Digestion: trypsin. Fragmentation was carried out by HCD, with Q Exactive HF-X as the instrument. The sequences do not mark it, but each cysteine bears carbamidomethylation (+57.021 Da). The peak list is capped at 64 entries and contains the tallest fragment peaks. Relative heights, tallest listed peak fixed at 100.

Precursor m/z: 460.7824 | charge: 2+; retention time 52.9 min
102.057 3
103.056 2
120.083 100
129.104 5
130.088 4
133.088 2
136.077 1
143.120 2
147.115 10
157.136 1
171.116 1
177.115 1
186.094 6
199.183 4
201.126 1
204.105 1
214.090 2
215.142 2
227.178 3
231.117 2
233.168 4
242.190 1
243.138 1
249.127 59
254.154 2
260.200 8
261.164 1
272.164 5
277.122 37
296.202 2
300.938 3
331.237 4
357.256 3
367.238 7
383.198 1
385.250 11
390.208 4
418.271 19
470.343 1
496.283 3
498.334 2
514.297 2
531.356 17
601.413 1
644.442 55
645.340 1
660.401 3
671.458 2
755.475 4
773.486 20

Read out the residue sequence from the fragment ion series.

With a charge of 2+, the precursor at m/z 460.7824 amounts to 919.550 Da as a neutral molecule.

y ions: C-terminus first, starting mass water plus a proton (19.018):
y1 147.115: +128.097 = K
y2 260.200: +113.085 = L/I
y3 331.237: +71.037 = A
y4 418.271: +87.034 = S
y5 531.356: +113.085 = L/I
y6 644.442: +113.086 = L/I
y7 773.486: +129.044 = E
Interval from the last y ion to the full peptide (MH+): 147.07 = F

In the b series, reading runs from the N-terminus and begins at a proton (1.007):
b2 277.122: +276.115 = a gap (could be E + F, in either order)
b3 390.208: +113.086 = L/I

Answer: the peptide is FELISAIK, with calculated mass 919.538 Da. These steps cannot tell L from I.

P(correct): 0.99
Explained peaks: y(1) = 147.115, y(2) = 260.200, y(3) = 331.237, y(4) = 418.271, y(5) = 531.356, y(6) = 644.442, y(7) = 773.486, b(2) = 277.122, b(3) = 390.208, y(1)-H2O = 129.104, y(1)-NH3 = 130.088, y(2)-H2O = 242.190, y(4)-NH3 2+ = 201.126, y(7)-H2O = 755.475, a(2) = 249.127, internal-LI-CO = 199.183, internal-EL-CO = 215.142, internal-LI = 227.178, internal-EL = 243.138, internal-ISA-H2O = 254.154, internal-ISA = 272.164, internal-LISA = 385.250, immonium E = 102.057, immonium F = 120.083